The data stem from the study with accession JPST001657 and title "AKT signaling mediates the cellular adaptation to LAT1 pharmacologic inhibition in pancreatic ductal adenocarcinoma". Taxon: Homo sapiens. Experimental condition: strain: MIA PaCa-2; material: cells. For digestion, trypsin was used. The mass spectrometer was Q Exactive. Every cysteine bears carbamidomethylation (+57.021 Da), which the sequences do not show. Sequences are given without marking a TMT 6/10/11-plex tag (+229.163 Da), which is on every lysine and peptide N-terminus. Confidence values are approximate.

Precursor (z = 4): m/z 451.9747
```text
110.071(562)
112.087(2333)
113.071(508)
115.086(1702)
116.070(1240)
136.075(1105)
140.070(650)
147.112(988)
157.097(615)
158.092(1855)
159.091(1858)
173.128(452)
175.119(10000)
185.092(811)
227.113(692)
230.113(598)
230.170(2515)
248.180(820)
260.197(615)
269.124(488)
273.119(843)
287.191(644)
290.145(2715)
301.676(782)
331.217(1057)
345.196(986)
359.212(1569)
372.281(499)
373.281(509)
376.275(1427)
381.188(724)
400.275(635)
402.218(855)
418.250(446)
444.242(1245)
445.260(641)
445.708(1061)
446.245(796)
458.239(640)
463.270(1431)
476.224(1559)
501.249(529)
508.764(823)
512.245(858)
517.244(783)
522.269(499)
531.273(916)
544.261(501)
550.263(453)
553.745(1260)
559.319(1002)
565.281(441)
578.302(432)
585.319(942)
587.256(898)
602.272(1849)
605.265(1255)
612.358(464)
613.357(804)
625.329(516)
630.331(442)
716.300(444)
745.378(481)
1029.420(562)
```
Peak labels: y1 = 175.119; y2 = 290.145; y3 = 476.224; y4 = 605.265; y5++ = 381.188; y6++ = 445.708; y8++ = 553.745; y9++ = 602.272; b1 = 359.212; b2 = 446.245; b3++ = 301.676; b6++ = 458.239; b11+++ = 544.261; y1-NH3 = 158.092; y2-NH3 = 273.119; y4-H2O = 587.256; b3-NH3 = 585.319; a1 = 331.217; a2 = 418.250; PS-CO internal = 157.097; PS internal = 185.092; imm R-NH3 = 112.087; imm W = 159.091; whole tag = 230.170
ID: ESRPSEEREWDR 0.99
Mods: only the fixed ones | Chemical formula: C72[13C]4H118N23[15N]O27 | Calculated monoisotopic mass: 1803.8703 Da | Precursor mass error: -0.3 ppm | Matched intensity: 57% | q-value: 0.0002 | Source protein: Eukaryotic translation initiation factor 3 subunit A (EIF3A, Q14152) | Neutral mass: 1803.870 Da | Order not shown by the fragments: S5-E6